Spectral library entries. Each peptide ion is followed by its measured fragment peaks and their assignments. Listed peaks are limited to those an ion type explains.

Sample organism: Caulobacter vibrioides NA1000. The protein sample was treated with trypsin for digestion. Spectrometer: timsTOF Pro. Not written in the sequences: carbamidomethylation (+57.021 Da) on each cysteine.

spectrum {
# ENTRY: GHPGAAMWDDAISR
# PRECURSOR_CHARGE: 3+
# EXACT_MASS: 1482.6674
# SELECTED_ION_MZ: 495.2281
Mass & Relative intensity [%] & Annotation \\
226.117 & 5 & int(PGA) \\
235.118 & 5 & int(HP) \\
245.123 & 11 & y2-NH3 \\
262.151 & 11 & y2 \\
297.155 & 47 & int(PGAA) \\
302.101 & 6 & int(DDA) \\
349.161 & 5 & b4 \\
375.235 & 33 & y3 \\
423.191 & 15 & y7-NH3++ \\
428.196 & 29 & int(PGAAM) \\
446.272 & 60 & y4 \\
463.240 & 23 & a6 \\
491.236 & 80 & b6 \\
561.300 & 92 & y5 \\
594.277 & 40 & a7 \\
622.273 & 70 & b7 \\
676.325 & 100 & y6 \\
862.409 & 9 & y7 \\
993.454 & 5 & y8 \\
}
Posterior probability: 99%

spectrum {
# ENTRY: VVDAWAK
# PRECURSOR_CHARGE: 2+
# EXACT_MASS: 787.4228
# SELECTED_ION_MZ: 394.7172
Mass & Relative intensity [%] & Annotation \\
218.151 & 14 & y2 \\
286.139 & 11 & int(VDA) \\
314.172 & 3 & b3 \\
373.152 & 29 & int(DAW) \\
404.231 & 43 & y3 \\
444.191 & 16 & int(DAWA) \\
472.220 & 8 & int(VDAW) \\
475.267 & 53 & y4 \\
572.284 & 6 & y5-H2O \\
590.295 & 100 & y5 \\
689.363 & 19 & y6 \\
}
Posterior probability: 99%

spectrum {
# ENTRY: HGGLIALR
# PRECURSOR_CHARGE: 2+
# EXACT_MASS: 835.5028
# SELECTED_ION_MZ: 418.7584
Mass & Relative intensity [%] & Annotation \\
337.198 & 5 & a4 \\
341.217 & 5 & int(GGLI) \\
342.216 & 3 & y3-NH3 \\
359.238 & 3 & y3 \\
365.196 & 3 & b4 \\
472.324 & 5 & y4 \\
478.278 & 10 & b5 \\
549.311 & 5 & b6 \\
568.374 & 3 & y5-NH3 \\
642.431 & 37 & y6 \\
699.451 & 100 & y7 \\
}
Posterior probability: 99%